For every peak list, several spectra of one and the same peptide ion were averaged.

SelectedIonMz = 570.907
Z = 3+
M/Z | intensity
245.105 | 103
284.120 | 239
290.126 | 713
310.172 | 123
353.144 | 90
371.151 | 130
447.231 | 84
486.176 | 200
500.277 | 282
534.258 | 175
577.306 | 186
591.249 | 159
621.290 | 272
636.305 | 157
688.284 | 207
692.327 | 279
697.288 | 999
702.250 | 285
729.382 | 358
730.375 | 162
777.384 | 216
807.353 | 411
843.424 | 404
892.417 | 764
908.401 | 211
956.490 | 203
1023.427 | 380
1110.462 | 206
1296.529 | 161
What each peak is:
310.17  y2
447.23  y3
534.26  y4
621.29  y5
692.33  y6
807.35  y7
908.40  y8
1023.43  y9
1110.46  y10
591.25  y11^2+
1296.53  y12
697.29  y13^2+
290.13  a2
284.12  int(PDA)
371.15  int(PDAS)
486.18  int(PDASD)
Peptide candidates:
  MWPDASDTDASSHYK - firm, 99%
Modifications: none | Elemental formula: C73H103N19O27S | Share of listed intensity explained: 58% | Bond coverage: 12 of 14 | Residues whose order the peaks leave open: M1-W2, Y14-K15

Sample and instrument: Biological source: Zea mays. Dissociation method: CID.